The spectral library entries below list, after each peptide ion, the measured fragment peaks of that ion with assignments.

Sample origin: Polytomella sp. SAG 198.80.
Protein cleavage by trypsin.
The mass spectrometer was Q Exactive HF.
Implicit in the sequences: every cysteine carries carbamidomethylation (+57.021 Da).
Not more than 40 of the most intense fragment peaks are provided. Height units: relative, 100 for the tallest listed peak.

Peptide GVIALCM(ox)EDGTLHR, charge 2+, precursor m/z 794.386
- 175.119 ... 6 [y1]
- 199.181 ... 7
- 227.176 ... 5
- 270.181 ... 14 [b3]
- 312.178 ... 4 [y2]
- 341.219 ... 11 [b4]
- 344.155 ... 4
- 354.175 ... 4
- 371.240 ... 23
- 406.212 ... 8
- 505.281 ... 9
- 535.738 ... 6 [y9-CH4SO(2+)]
- 567.738 ... 8 [y9(2+)]
- 583.332 ... 35 [y5]
- 698.360 ... 16 [y6]
- 730.365 ... 6
- 748.400 ... 11
- 777.421 ... 6
- 827.403 ... 27 [y7]
- 862.443 ... 30
- 910.437 ... 31 [y8-CH4SO]
- 974.440 ... 25 [y8]
- 997.504 ... 16
- 1018.536 ... 26
- 1052.447 ... 12
- 1070.467 ... 100 [y9-CH4SO]
- 1084.546 ... 53
- 1089.557 ... 16
- 1101.581 ... 7
- 1117.448 ... 5 [y9-NH3]
- 1134.469 ... 39 [y9]
- 1183.554 ... 54 [y10-CH4SO]
- 1215.571 ... 10
- 1232.605 ... 54
- 1247.555 ... 28 [y10]
- 1254.591 ... 72 [y11-CH4SO]
- 1303.655 ... 34
- 1318.572 ... 21
- 1361.689 ... 22
- 1366.646 ... 16
Posterior probability: 99%

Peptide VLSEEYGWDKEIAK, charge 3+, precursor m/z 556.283
- 129.102 ... 4 [y1-H2O]
- 147.113 ... 3 [y1]
- 185.165 ... 15 [a2]
- 189.087 ... 7 [internal-SE-CO]
- 213.160 ... 4 [b2]
- 217.082 ... 12 [internal-SE]
- 218.150 ... 6 [y2]
- 261.156 ... 6
- 346.124 ... 12 [internal-SEE]
- 379.233 ... 7
- 407.230 ... 3
- 442.268 ... 3 [y4-H2O]
- 445.276 ... 6
- 460.277 ... 4 [y4]
- 473.753 ... 6 [y8(2+)]
- 546.826 ... 21
- 574.323 ... 10
- 588.370 ... 15 [y5]
- 610.799 ... 14 [y10-H2O(2+)]
- 616.275 ... 9
- 619.807 ... 8 [y10(2+)]
- 648.371 ... 11
- 675.317 ... 4 [y11-H2O(2+)]
- 687.405 ... 30
- 703.398 ... 18 [y6]
- 719.408 ... 26
- 727.838 ... 14 [y12(2+)]
- 728.346 ... 14 [y12(2+) isotope]
- 761.326 ... 6
- 779.333 ... 11
- 786.469 ... 14
- 800.393 ... 9
- 832.493 ... 16
- 885.537 ... 11
- 889.479 ... 17 [y7]
- 892.413 ... 15
- 946.504 ... 100 [y8]
- 1109.555 ... 52 [y9]
- 1124.449 ... 23
- 1238.578 ... 38
Posterior probability: 99%

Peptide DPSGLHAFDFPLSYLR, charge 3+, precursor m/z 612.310
- 110.072 ... 2 [imm(H)]
- 120.081 ... 6 [imm(F)]
- 136.076 ... 2 [imm(Y)]
- 169.098 ... 2
- 175.119 ... 4 [y1]
- 183.149 ... 2
- 185.092 ... 2 [a2]
- 187.108 ... 3
- 215.102 ... 5
- 245.077 ... 2
- 284.125 ... 4
- 285.007 ... 2
- 288.204 ... 2 [y2]
- 299.063 ... 2
- 302.133 ... 4
- 316.116 ... 8
- 355.197 ... 3 [internal-PSGL]
- 357.069 ... 7
- 360.199 ... 3
- 374.723 ... 4 [y6(2+)]
- 429.198 ... 3
- 471.204 ... 7
- 497.258 ... 7 [y8-NH3(2+)]
- 538.298 ... 41 [y4]
- 568.299 ... 19
- 607.286 ... 5 [b6]
- 647.333 ... 7
- 651.386 ... 24 [y5]
- 681.383 ... 29
- 717.703 ... 7
- 720.513 ... 7
- 728.350 ... 11
- 748.437 ... 67 [y6]
- 794.465 ... 23
- 825.392 ... 21 [b8]
- 895.509 ... 100 [y7]
- 940.411 ... 15 [b9]
- 967.247 ... 10
- 1008.586 ... 60
- 1121.665 ... 20
Posterior probability: 99%